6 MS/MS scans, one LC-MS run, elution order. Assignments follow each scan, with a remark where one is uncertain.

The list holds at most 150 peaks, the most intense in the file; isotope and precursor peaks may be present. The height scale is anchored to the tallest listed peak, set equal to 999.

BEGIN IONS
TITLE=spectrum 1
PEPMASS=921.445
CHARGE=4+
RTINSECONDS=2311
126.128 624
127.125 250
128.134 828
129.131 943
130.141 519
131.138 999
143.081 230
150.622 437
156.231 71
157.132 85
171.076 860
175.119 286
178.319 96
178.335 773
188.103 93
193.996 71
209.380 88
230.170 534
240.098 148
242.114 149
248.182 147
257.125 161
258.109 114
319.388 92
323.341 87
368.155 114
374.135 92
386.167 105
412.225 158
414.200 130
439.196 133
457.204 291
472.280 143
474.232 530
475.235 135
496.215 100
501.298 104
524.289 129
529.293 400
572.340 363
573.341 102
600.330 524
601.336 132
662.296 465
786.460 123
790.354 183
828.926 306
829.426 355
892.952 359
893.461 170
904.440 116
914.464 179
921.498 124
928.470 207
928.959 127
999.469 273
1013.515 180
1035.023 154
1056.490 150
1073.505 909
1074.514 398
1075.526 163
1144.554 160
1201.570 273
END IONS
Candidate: (tmt)-GANGAP(ox)GNDGAK(tmt)GDAGAP(ox)GAP(ox)GSQGAP(ox)GLQGMP(ox)GER
Assignment confidence: less likely, 35%
Other candidates: nothing close
Ions assigned: 126.128 (tag reporter); 127.125 (tag reporter); 128.134 (tag reporter); 129.131 (tag reporter); 130.141 (tag reporter); 131.138 (tag reporter); 143.081 (int. P(ox)G-CO); 171.076 (int. P(ox)G); 175.119 (y1+); 230.170 (intact tag); 240.098 (int. P(ox)GS-H2O); 242.114 (int. GAP(ox)); 257.125 (int. QGA); 258.109 (int. P(ox)GS); 386.167 (int. P(ox)GSQ); 457.204 (y4-NH3+); 472.280 (b3+); 474.232 (y4+); 475.235 (y4+ isotope); 501.298 (a4+); 529.293 (b4+); 572.340 (a5+); 573.341 (a5+ isotope); 600.330 (b5+); 601.336 (b5+ isotope); 662.296 (y6+); 790.354 (y7+); 828.926 (b14++); 829.426 (b14++ isotope); 892.952 (b16++); 893.461 (b16++ isotope); 928.470 (b17++); 999.469 (b9+); 1013.515 (b19++); 1056.490 (b10+); 1073.505 (y10+); 1074.514 (y10+ isotope); 1075.526 (y10+ 2nd isotope); 1144.554 (y11+); 1201.570 (y12+)

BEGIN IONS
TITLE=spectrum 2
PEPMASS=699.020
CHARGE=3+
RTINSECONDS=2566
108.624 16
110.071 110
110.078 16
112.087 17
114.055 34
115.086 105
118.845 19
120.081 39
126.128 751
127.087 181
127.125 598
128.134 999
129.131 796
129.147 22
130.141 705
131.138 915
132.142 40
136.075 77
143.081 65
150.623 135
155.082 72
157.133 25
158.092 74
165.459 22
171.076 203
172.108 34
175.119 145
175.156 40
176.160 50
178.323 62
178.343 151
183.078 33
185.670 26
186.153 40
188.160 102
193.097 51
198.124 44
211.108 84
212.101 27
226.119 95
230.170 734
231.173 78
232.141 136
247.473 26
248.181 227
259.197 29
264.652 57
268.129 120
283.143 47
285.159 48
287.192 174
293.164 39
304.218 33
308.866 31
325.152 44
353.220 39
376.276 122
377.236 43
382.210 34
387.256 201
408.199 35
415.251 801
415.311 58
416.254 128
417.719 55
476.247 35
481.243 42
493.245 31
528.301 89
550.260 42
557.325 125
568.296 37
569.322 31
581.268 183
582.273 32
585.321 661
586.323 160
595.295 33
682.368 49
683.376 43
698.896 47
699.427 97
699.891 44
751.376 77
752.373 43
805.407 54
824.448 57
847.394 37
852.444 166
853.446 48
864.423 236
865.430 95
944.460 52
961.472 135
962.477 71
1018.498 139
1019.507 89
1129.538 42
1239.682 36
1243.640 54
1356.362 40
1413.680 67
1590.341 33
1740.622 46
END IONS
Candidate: (tmt)-GQP(ox)GPP(ox)GPQGPP(ox)GIGYEGR
Assignment confidence: more likely than not, 75%
Other candidates: nothing close
Ions assigned: 112.087 (imm(R-NH3)); 126.128 (tag reporter); 127.087 (int. GP-CO); 127.125 (tag reporter); 128.134 (tag reporter); 129.131 (tag reporter); 130.141 (tag reporter); 131.138 (tag reporter); 132.142 (tag reporter isotope); 136.075 (imm(Y)); 143.081 (int. P(ox)G-CO); 155.082 (int. GP); 158.092 (y1-NH3+); 171.076 (int. P(ox)G); 175.119 (y1+); 198.124 (int. PQ-CO); 211.108 (int. PP(ox)); 226.119 (int. PQ); 230.170 (intact tag); 231.173 (intact tag isotope); 232.141 (y2+); 259.197 (a1+); 268.129 (int. P(ox)GP); 283.143 (int. GPQ); 287.192 (b1+); 325.152 (int. GPP(ox)G); 387.256 (a2+); 415.251 (b2+); 416.254 (b2+ isotope); 481.243 (y9++); 493.245 (int. PP(ox)GPQ); 528.301 (b3+); 550.260 (int. PP(ox)GPQG); 557.325 (a4+); 568.296 (b4-NH3+); 581.268 (y5+); 582.273 (y5+ isotope); 585.321 (b4+); 586.323 (b4+ isotope); 682.368 (b5+); 683.376 (b5+ isotope); 751.376 (y7+); 752.373 (y7+ isotope); 824.448 (a7+); 847.394 (y8-NH3+); 852.444 (b7+); 853.446 (b7+ isotope); 864.423 (y8+); 865.430 (y8+ isotope); 961.472 (y9+); 962.477 (y9+ isotope); 1018.498 (y10+); 1019.507 (y10+ isotope); 1129.538 (y11-NH3+); 1413.680 (y14+)

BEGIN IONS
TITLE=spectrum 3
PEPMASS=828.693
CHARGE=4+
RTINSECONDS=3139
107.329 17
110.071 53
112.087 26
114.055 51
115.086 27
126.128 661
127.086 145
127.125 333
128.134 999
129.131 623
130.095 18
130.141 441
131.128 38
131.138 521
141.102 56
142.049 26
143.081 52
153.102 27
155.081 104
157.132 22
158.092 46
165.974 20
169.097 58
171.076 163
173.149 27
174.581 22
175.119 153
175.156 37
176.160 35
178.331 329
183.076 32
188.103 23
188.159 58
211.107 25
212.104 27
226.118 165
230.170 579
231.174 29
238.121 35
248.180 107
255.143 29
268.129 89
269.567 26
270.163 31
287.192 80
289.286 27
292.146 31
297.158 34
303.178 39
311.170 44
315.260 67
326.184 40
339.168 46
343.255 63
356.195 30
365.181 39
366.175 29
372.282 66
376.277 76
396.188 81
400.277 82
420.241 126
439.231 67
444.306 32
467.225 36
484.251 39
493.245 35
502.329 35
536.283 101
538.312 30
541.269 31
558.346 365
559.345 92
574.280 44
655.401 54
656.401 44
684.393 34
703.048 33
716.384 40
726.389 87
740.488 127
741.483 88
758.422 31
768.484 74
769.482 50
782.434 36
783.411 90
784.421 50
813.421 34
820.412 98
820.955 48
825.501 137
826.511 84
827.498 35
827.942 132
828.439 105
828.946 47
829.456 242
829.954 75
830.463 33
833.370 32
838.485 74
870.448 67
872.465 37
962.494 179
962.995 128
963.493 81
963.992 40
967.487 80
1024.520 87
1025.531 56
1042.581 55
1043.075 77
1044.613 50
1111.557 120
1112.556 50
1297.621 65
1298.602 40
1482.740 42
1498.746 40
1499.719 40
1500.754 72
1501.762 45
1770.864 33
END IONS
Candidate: (tmt)-GLTGPIGPP(ox)GPAGAPGDK(tmt)GESGPSGPAGPTGAR
Assignment confidence: about even, 60%
Other candidates: nothing close
Ions assigned: 112.087 (imm(R-NH3)); 126.128 (tag reporter); 127.125 (tag reporter); 128.134 (tag reporter); 129.131 (tag reporter); 130.141 (tag reporter); 131.138 (tag reporter); 158.092 (y1-NH3+); 175.119 (y1+); 226.118 (int. GPA); 230.170 (intact tag); 231.174 (intact tag isotope); 268.129 (int. GPP(ox)); 287.192 (b1+); 297.158 (int. PAGA); 303.178 (y3+); 339.168 (int. P(ox)GPA); 365.181 (int. PP(ox)GP); 372.282 (a2+); 396.188 (int. P(ox)GPAG); 400.277 (b2+); 467.225 (int. P(ox)GPAGA); 484.251 (y11++); 493.245 (int. PP(ox)GPAG); 541.269 (y6-NH3+); 558.346 (b4+); 559.345 (b4+ isotope); 655.401 (b5+); 656.401 (b5+ isotope); 684.393 (int. PGDK(tmt)G); 726.389 (y8+); 740.488 (a6+); 768.484 (b6+); 769.482 (b6+ isotope); 783.411 (y9+); 784.421 (y9+ isotope); 825.501 (b7+); 826.511 (b7+ isotope); 870.448 (y10+); 962.494 (y19++); 962.995 (y19++ isotope); 963.493 (y19++ 2nd isotope); 963.992 (y19++ 3rd isotope); 967.487 (y11+); 1024.520 (y12+); 1025.531 (y12+ isotope); 1111.557 (y13+); 1112.556 (y13+ isotope); 1297.621 (y15+)

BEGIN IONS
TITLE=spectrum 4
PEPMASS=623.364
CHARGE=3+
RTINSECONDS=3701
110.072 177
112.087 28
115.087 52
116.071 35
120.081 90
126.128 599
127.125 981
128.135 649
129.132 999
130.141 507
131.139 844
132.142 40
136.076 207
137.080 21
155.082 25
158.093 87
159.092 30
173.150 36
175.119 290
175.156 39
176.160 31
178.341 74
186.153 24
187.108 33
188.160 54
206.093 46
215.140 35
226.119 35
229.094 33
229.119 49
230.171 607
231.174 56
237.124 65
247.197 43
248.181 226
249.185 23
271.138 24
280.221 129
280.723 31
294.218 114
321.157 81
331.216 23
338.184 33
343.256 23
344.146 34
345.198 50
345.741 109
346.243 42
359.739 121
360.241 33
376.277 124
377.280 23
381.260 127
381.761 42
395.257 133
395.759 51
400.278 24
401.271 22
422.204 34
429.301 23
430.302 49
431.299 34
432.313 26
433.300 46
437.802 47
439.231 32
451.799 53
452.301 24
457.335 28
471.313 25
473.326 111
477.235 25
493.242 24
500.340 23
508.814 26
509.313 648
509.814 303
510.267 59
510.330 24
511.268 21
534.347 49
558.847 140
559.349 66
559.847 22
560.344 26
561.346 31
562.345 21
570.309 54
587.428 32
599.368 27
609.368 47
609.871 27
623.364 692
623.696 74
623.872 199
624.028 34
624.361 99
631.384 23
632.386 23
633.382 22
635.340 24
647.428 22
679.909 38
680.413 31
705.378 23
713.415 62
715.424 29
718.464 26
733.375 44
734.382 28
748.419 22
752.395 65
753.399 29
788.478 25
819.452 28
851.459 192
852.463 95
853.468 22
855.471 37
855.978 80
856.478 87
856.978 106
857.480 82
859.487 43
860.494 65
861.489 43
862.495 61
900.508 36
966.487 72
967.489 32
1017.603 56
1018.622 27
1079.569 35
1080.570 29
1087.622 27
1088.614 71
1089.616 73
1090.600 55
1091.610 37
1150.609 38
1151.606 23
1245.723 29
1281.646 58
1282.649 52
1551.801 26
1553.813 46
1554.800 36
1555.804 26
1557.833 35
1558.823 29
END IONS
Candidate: (tmt)-K(tmt)MALDVEIATYR
Assignment confidence: almost certain, 99%
Other candidates: nothing close
Ions assigned: 112.087 (imm(R-NH3)); 126.128 (tag reporter); 127.125 (tag reporter); 128.135 (tag reporter); 129.132 (tag reporter); 130.141 (tag reporter); 131.139 (tag reporter); 132.142 (tag reporter isotope); 136.076 (imm(Y)); 137.080 (imm(Y) isotope); 158.093 (y1-NH3+); 175.119 (y1+); 230.171 (intact tag); 231.174 (intact tag isotope); 294.218 (b1++); 321.157 (y2-NH3+); 338.184 (y2+); 344.146 (int. DVE); 359.739 (b2++); 360.241 (b2++ isotope); 395.257 (b3++); 395.759 (b3++ isotope); 422.204 (y3-NH3+); 439.231 (y3+); 451.799 (b4++); 452.301 (b4++ isotope); 493.242 (y4-NH3+); 509.313 (b5++); 509.814 (b5++ isotope); 510.267 (y4+); 511.268 (y4+ isotope); 558.847 (b6++); 559.349 (b6++ isotope); 559.847 (b6++ 2nd isotope); 560.344 (b6++ 3rd isotope); 587.428 (b1+); 623.364 (parent+++); 623.696 (parent+++ isotope); 624.028 (parent+++ 2nd isotope); 679.909 (b8++); 680.413 (b8++ isotope); 715.424 (b9++); 718.464 (b2+); 752.395 (y6+); 753.399 (y6+ isotope); 851.459 (y7+); 852.463 (y7+ isotope); 853.468 (y7+ 2nd isotope); 966.487 (y8+); 967.489 (y8+ isotope); 1017.603 (b5+); 1079.569 (y9+); 1080.570 (y9+ isotope); 1150.609 (y10+); 1151.606 (y10+ isotope); 1245.723 (b7+); 1281.646 (y11+); 1282.649 (y11+ isotope)

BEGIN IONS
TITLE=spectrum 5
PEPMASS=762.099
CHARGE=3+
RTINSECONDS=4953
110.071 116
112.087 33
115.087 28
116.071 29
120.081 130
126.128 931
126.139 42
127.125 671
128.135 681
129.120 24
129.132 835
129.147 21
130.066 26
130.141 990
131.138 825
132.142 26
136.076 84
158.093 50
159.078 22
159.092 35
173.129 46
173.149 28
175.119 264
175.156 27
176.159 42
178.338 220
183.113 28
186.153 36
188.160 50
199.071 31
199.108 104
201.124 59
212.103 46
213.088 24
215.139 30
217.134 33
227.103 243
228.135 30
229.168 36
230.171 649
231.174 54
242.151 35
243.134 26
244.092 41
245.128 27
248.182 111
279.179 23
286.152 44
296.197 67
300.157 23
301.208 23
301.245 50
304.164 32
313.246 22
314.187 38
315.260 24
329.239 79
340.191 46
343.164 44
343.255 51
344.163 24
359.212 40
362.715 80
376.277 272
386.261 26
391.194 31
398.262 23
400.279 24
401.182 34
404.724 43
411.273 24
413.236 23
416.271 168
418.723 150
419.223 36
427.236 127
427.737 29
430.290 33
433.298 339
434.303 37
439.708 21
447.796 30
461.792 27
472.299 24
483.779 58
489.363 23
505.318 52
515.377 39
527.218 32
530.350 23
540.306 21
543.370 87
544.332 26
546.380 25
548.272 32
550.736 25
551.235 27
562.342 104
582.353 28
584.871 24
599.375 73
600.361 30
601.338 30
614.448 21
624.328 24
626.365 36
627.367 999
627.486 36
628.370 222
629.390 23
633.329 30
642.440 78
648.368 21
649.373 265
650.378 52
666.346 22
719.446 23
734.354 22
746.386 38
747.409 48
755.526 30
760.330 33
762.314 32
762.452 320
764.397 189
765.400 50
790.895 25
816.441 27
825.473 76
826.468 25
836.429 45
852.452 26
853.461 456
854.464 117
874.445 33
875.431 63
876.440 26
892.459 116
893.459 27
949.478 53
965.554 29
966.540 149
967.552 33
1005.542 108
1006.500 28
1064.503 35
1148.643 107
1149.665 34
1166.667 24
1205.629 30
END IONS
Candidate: (tmt)-VSPNPELLSLLQN(deam)SEGK(tmt)
Assignment confidence: almost certain, 99%
Other candidates: nothing close
Ions assigned: 126.128 (tag reporter); 127.125 (tag reporter); 128.135 (tag reporter); 129.132 (tag reporter); 130.141 (tag reporter); 131.138 (tag reporter); 132.142 (tag reporter isotope); 173.129 (int. LS-CO); 183.113 (int. LS-H2O); 199.108 (int. PE-CO); 201.124 (int. LS); 212.103 (int. PN); 215.139 (int. EL-CO); 227.103 (int. PE); 230.171 (intact tag); 231.174 (intact tag isotope); 242.151 (int. LQ); 243.134 (int. EL); 244.092 (int. QN(deam)); 301.245 (a1+); 329.239 (b1+); 376.277 (y1+); 398.262 (b2-H2O+); 416.271 (b2+); 433.298 (y2+); 434.303 (y2+ isotope); 540.306 (int. PELLS); 544.332 (y3-H2O+); 562.342 (y3+); 599.375 (a4+); 627.367 (b4+); 628.370 (b4+ isotope); 649.373 (y4+); 650.378 (y4+ isotope); 746.386 (y5-H2O+); 764.397 (y5+); 765.400 (y5+ isotope); 825.473 (a6+); 836.429 (b6-NH3+); 853.461 (b6+); 854.464 (b6+ isotope); 874.445 (y6-H2O+); 875.431 (y6-NH3+); 876.440 (y6-NH3+ isotope); 892.459 (y6+); 893.459 (y6+ isotope); 966.540 (b7+); 967.552 (b7+ isotope); 1005.542 (y7+); 1148.643 (b9-H2O+); 1166.667 (b9+)

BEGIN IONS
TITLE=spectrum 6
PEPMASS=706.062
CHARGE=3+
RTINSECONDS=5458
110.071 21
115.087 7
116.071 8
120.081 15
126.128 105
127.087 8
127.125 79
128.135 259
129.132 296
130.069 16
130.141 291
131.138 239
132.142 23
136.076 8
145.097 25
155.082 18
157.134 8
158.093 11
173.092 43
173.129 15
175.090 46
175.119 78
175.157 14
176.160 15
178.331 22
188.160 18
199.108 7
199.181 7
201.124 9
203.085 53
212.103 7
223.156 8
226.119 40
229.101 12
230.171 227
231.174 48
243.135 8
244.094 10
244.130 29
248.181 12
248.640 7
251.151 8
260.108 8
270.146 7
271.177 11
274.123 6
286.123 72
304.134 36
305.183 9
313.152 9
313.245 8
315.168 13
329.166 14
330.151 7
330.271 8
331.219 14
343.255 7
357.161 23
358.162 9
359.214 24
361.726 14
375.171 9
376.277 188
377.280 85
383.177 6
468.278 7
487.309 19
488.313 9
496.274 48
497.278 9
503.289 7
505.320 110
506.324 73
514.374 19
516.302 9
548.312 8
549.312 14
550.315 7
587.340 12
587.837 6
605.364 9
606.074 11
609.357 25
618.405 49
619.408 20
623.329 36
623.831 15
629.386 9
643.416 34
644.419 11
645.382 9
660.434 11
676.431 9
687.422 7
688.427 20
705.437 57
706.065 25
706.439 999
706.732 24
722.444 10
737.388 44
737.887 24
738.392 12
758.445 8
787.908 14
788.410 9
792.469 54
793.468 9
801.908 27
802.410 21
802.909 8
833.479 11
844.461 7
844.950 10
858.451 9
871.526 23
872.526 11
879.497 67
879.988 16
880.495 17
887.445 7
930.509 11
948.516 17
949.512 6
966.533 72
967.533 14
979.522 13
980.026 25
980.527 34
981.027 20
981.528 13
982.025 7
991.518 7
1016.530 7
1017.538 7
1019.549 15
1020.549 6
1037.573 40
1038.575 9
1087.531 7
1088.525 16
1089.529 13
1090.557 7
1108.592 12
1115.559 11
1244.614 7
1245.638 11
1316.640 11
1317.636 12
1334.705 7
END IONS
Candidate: (tmt)-EHLLMALADLDELLIR, carrying a sodium ion in place of a proton (+21.982 Da) at an undetermined site
Assignment confidence: highly likely, 90%
Other candidates: nothing close
Ions assigned: 110.071 (imm(H)); 126.128 (tag reporter); 127.125 (tag reporter); 128.135 (tag reporter); 129.132 (tag reporter); 130.141 (tag reporter); 131.138 (tag reporter); 132.142 (tag reporter isotope); 158.093 (y1-NH3+); 175.119 (y1+); 230.171 (intact tag); 231.174 (intact tag isotope); 248.640 (b2++); 271.177 (y2-NH3+); 305.183 (b3++); 331.219 (a1+); 358.162 (int. LDE); 359.214 (b1+); 361.726 (b4++); 468.278 (a2+); 496.274 (b2+); 497.278 (b2+ isotope); 514.374 (y4+); 609.357 (b3+); 623.329 (b9++); 623.831 (b9++ isotope); 643.416 (y5+); 644.419 (y5+ isotope); 706.065 (parent+++); 722.444 (b4+); 737.388 (b11++); 737.887 (b11++ isotope); 738.392 (b11++ 2nd isotope); 758.445 (y6+); 801.908 (b12++); 802.410 (b12++ isotope); 802.909 (b12++ 2nd isotope); 858.451 (b13++); 871.526 (y7+); 872.526 (y7+ isotope); 991.518 (y8-NH3+)

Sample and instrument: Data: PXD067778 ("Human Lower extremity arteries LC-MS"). The sample derives from Homo sapiens. The study screens proteins in lower extremity arteries from patients with type 2 diabetes and from non-diabetic controls to find therapeutic targets for diabetic vascular complications. Three diabetic and three control artery samples, obtained at amputation, were labelled with a 6-plex TMT and measured together in repeated injections. Recorded for this sample: material: lower extremity artery. Cleavage enzyme: trypsin. Setup: TripleTOF 5600, HCD.